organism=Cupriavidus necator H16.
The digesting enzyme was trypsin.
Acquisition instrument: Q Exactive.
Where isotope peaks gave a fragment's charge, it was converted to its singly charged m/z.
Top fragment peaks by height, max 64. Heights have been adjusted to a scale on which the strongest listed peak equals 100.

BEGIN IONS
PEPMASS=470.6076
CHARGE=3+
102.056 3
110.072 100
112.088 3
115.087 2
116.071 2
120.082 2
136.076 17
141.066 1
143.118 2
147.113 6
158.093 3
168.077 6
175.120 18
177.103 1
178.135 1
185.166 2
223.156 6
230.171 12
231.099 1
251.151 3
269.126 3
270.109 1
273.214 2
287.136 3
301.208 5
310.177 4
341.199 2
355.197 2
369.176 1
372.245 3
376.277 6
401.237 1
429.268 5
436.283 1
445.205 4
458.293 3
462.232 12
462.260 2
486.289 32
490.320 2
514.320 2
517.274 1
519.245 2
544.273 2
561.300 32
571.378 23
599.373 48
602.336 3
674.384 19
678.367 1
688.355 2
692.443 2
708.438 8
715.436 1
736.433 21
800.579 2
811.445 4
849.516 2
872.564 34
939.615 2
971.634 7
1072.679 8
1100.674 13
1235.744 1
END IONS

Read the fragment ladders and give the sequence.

The precursor, m/z 470.6076 with charge state 3+, has neutral mass 1408.801 Da.

Reading the y ions from the C-terminus, with water plus a proton (19.018) as the start:
y1 175.120: +156.102 = R
y(n) 462.232: +287.112 = a gap that may be T + W (this step gives no order)
y(n) 561.300: +99.068 = V
y(n) 674.384: +113.084 = L/I
y(n) 811.445: +137.061 = H
The whole peptide (MH+) lies 598.36 above the last y ion, matching an unresolved gap

b series, read from the N-terminus, starting from a proton (1.007):
b1 301.208: +300.201 = A with the terminal +229.16
b2 372.245: +71.037 = A
b3 429.268: +57.023 = G
b4 486.289: +57.021 = G
b5 599.373: +113.084 = L/I
b6 736.433: +137.060 = H
b7 849.516: +113.083 = L/I

The steps fix [+229.1629]-AAGGLHLV{287.112}R, where a mass stands for residues that they leave open. L = Leu or Ile.

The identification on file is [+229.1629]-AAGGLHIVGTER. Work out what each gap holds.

GTE weighs 287.112, for the gap of 287.112.
The whole peptide comes to 1408.799 Da, against 1408.801 measured.

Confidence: 0.99
Ion assignments: immonium H 110.072; b5 599.373; b4 486.289; y5 561.300; a5 571.378; b6 736.433; y6 674.384; y1 175.120; intact tag 230.171; y4 462.232; a6 708.438; int LH-CO 223.156; b3 429.268; b1 301.208; y7 811.445; y4-NH3 445.205; y1-NH3 158.093; immonium E 102.056; b2 372.245; a4 458.293; int LH 251.151; immonium R-NH3 112.088; y2-NH3 287.136; a1 273.214; y5-NH3 544.273; b7 849.516; int TE 231.099